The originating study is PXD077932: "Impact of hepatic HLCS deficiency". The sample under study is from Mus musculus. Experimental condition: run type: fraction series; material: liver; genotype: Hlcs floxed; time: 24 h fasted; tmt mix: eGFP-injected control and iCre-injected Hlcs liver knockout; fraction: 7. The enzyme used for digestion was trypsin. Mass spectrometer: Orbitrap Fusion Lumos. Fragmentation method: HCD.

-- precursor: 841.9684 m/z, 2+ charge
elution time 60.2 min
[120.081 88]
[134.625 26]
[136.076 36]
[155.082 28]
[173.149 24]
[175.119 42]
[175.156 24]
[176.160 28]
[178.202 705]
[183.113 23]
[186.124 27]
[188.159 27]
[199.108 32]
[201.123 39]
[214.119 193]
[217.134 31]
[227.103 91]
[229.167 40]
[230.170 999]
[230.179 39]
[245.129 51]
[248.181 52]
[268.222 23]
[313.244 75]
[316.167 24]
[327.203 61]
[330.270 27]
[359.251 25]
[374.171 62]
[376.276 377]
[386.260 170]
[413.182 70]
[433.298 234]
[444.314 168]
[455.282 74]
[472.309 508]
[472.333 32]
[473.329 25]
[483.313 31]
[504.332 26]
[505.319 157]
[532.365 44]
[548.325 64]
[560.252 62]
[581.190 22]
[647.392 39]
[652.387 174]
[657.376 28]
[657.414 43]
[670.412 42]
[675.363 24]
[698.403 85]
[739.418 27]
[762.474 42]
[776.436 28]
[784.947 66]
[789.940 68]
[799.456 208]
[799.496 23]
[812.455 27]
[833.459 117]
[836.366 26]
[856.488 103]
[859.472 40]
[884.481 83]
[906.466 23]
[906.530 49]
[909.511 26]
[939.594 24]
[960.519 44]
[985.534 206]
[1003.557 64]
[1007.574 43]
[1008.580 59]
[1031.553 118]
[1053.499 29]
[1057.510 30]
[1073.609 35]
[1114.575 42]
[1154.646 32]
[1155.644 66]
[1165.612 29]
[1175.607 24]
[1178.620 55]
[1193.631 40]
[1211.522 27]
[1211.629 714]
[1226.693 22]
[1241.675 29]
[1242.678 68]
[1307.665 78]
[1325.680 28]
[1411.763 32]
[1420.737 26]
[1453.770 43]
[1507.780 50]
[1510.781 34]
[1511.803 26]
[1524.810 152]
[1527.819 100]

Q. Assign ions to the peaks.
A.
mz,ion
376.276,y(1) +K[+229.1629]
505.319,y(2) +E
652.387,y(3) +F
799.456,y(4) +F
985.534,y(5) +W
1114.575,y(6) +E
1211.629,y(7) +P
784.947,y(8)^2+ +K[+229.1629]
472.309,b(2) +NK[+229.1629]
698.403,b(4) +PE
884.481,b(5) +W
1031.553,b(6) +F
1178.620,b(7) +F
1307.665,b(8) +E
359.251,y(1)-NH3
776.436,y(8)-NH3^2+
455.282,b(2)-NH3
444.314,a(2)
670.412,a(4)
856.488,a(5)
1003.557,a(6)
833.459,parent-NH3^2+
413.182,internal PEW
560.252,internal PEWF
836.366,internal PEWFFE
120.081,Imm-F
230.170,whole tag

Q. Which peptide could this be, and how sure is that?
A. NK[+229.1629]PEWFFEK[+229.1629] 0.99

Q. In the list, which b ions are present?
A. b2, b4, b5, b6, b7 and b8.

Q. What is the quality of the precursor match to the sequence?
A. Calculated m/z 841.9690 implies an error of -0.7 ppm.